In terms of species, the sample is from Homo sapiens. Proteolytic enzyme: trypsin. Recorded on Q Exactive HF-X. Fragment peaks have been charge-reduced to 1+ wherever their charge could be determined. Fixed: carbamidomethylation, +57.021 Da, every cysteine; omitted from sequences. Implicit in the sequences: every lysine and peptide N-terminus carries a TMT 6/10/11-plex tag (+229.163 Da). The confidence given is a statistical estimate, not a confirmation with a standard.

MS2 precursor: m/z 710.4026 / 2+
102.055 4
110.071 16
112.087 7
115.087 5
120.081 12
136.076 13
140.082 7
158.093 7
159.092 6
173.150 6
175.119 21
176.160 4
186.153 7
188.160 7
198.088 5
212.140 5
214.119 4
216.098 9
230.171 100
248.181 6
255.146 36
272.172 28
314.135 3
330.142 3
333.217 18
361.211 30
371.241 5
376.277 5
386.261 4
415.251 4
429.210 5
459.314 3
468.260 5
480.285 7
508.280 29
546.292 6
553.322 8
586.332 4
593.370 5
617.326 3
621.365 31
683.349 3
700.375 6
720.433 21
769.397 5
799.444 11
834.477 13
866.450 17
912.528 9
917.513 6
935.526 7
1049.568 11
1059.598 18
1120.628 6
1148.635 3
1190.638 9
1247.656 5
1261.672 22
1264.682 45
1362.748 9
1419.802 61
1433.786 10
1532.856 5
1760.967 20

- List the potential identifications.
  MFIVNTNVPR
Chance of being right: 99%

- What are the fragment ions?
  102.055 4 ?
110.071 16 ?
112.087 7 imm(R-NH3)
115.087 5 ?
120.081 12 imm(F)
136.076 13 ?
140.082 7 ?
158.093 7 y1-NH3
159.092 6 ?
173.150 6 ?
175.119 21 y1
176.160 4 ?
186.153 7 ?
188.160 7 ?
198.088 5 internal-NT-H2O
212.140 5 ?
214.119 4 internal-VN
216.098 9 internal-NT
230.171 100 whole tag
248.181 6 ?
255.146 36 y2-NH3
272.172 28 y2
314.135 3 ?
330.142 3 internal-NTN
333.217 18 a1
361.211 30 b1
371.241 5 y3
376.277 5 ?
386.261 4 ?
415.251 4 ?
429.210 5 internal-VNTN
459.314 3 ?
468.260 5 y4-NH3
480.285 7 a2
508.280 29 b2
546.292 6 ?
553.322 8 ?
586.332 4 y5
593.370 5 a3
617.326 3 ?
621.365 31 b3
683.349 3 y6-NH3
700.375 6 y6
720.433 21 b4
769.397 5 ?
799.444 11 y7
834.477 13 b5
866.450 17 ?
912.528 9 y8
917.513 6 b6-H2O
935.526 7 b6
1049.568 11 b7
1059.598 18 y9
1120.628 6 ?
1148.635 3 b8
1190.638 9 ?
1247.656 5 ?
1261.672 22 ?
1264.682 45 ?
1362.748 9 ?
1419.802 61 parent
1433.786 10 ?
1532.856 5 ?
1760.967 20 ?

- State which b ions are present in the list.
  b1, b2, b3, b4, b5, b6, b7 and b8.

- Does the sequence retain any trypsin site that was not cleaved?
  Count: 0.